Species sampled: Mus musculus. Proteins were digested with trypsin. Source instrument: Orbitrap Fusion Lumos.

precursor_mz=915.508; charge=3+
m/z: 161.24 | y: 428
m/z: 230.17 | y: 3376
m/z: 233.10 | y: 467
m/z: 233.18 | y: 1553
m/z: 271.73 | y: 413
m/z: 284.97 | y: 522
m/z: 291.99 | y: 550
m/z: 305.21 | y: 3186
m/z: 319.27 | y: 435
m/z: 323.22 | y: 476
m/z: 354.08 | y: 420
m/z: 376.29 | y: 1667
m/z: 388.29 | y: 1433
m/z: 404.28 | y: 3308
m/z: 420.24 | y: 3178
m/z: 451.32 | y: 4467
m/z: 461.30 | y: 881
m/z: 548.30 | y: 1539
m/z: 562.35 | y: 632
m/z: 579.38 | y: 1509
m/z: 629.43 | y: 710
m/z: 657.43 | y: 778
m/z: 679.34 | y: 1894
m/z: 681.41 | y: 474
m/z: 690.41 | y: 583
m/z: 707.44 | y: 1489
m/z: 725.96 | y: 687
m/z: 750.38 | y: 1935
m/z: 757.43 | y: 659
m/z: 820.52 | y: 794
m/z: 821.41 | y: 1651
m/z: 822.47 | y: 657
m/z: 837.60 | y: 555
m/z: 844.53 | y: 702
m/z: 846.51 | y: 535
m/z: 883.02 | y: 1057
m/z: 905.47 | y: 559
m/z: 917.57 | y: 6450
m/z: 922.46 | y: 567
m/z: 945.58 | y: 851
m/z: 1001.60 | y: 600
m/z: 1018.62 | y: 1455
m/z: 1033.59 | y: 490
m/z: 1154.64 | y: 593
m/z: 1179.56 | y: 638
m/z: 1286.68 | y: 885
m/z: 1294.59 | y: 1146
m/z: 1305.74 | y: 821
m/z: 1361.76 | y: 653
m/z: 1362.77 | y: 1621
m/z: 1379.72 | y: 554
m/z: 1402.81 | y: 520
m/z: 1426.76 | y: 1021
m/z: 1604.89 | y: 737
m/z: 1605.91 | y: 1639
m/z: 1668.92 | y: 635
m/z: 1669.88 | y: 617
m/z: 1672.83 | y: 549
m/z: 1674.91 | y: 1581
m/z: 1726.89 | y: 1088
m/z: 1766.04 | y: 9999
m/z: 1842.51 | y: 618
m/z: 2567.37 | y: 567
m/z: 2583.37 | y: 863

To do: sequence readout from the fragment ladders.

The precursor ion at m/z 915.508 carries charge 3+, so its neutral mass is 2743.502 Da.

For the y series, read from the C-terminus and start from water plus a proton (19.018):
y1 451.32: +432.30 = K(+304.21)
y2 579.38: +128.06 = Q
y3 707.44: +128.06 = Q
y4 820.52: +113.08 = L/I
y5 917.57: +97.05 = P
y6 1018.62: +101.05 = T
Going from the last y ion to the whole peptide (MH+): 1725.89 = an unresolved gap

Here is the b series, read from the N-terminus and starting from a proton (1.007):
b1 420.24: +419.23 = D with the terminal +304.21
b2 548.30: +128.06 = Q
b3 679.34: +131.04 = M
b4 750.38: +71.04 = A
b5 821.41: +71.03 = A
b6 922.46: +101.05 = T
b8 1179.56: +257.10 = a gap that fits A + W, or E + Q (order open)
b9 1294.59: +115.03 = D
b10 1726.89: +432.30 = K(+304.21)

Reading, N- to C-terminus: (+304.21)-DQMAAT{257.10}DK(+304.21)TPLQQK(+304.21) (unresolved stretches are given as masses). L = Leu or Ile.

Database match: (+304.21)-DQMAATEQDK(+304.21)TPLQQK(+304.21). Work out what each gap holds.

Gap 257.10 -> EQ (257.101)
Calculated mass 2743.500 Da; observed 2743.502 Da.

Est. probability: 99%
Ions assigned:
  451.32 y1
  579.38 y2
  707.44 y3
  820.52 y4
  917.57 y5
  1018.62 y6
  725.96 y7(2+)
  1033.59 y13(2+)
  420.24 b1
  548.30 b2
  679.34 b3
  750.38 b4
  821.41 b5
  922.46 b6
  1179.56 b8
  1294.59 b9
  1726.89 b10
  562.35 y2-NH3
  690.41 y3-NH3
  1001.60 y6-NH3
  905.47 b11-H2O(2+)
  305.21 whole tag